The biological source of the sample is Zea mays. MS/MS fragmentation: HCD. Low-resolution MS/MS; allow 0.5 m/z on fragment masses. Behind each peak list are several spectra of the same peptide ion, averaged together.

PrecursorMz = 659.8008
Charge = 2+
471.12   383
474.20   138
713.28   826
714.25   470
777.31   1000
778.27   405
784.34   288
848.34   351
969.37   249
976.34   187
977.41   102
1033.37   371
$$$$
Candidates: {"[Acetyl]-ATAGGAAPAAM[Oxidation]DEK": "90%"}
Mods: acetylation on the N-terminus and oxidation on M11; Molecular formula: C53H87N15O22S; Monoisotopic mass: 1317.5871 Da
Assignments:
471.12,b6
777.31,y7
778.27,y7 iso1
848.34,y8
976.34,y10
977.41,y10 iso1
1033.37,y11